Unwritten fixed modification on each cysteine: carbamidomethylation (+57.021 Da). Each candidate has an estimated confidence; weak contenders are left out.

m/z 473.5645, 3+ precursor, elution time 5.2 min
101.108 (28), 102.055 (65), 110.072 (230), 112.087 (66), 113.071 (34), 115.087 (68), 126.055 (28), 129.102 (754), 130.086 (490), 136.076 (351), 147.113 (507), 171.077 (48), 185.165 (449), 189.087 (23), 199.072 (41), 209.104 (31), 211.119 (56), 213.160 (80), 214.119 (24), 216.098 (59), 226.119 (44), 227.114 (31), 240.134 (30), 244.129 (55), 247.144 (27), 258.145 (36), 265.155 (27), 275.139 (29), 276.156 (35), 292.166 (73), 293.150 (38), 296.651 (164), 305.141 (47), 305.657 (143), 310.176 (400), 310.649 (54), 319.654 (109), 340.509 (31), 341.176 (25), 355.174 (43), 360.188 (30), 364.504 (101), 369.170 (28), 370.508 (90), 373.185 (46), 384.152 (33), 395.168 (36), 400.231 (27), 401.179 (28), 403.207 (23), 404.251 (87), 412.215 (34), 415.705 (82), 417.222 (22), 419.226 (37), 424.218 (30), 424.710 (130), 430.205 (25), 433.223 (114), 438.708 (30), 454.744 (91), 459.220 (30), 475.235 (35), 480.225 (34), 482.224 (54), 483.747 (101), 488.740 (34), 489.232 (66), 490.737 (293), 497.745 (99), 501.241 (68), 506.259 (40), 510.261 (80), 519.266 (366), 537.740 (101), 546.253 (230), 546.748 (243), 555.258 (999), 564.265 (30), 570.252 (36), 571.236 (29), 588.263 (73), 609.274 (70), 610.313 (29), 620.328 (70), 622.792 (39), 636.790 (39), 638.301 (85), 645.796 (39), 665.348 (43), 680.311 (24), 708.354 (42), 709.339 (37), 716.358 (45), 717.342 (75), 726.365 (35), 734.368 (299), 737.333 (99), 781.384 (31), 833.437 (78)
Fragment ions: 147.113 [y1], 310.176 [y2], 781.384 [y6], 373.185 [b3], 430.205 [b4], 501.241 [b5], 638.301 [b6], 319.654 [b6^2], 709.339 [b7], 355.174 [b7^2], 433.223 [b8^2], 497.745 [b9^2], 555.258 [b10^2], 636.790 [b11^2], 129.102 [y1-18], 130.086 [y1-17], 292.166 [y2-18], 293.150 [y2-17], 199.072 [b2-18], 310.649 [b6-18^2], 424.218 [b8-18^2], 424.710 [b8-17^2], 488.740 [b9-18^2], 489.232 [b9-17^2], 546.253 [b10-18^2], 546.748 [b10-17^2], 102.055 [a1], 189.087 [a2], 209.104 [int. AH], 401.179 [int. RED], 101.108 [immonium K], 110.072 [immonium H], 112.087 [immonium R-17], 136.076 [immonium Y]
Putative peptide: ESRGAHAREDYK (0.99)
Calculated monoisotopic mass: 1417.6698 Da | Precursor mass error: +1.3 ppm | Explained intensity: 55% | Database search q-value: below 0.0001 | Protein: Succinate dehydrogenase [ubiquinone] flavoprotein subunit, mitochondrial (Sdha, Q8K2B3) | Species: Mus musculus | Neutral mass: 1417.672 Da | Order not fixed by the main ion series: E1-R3

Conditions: Organism(s): Mus musculus. Experimental condition: fraction: SAX fraction pH 11. Enzymatic digestion was performed using trypsin. Fragmentation used: HCD.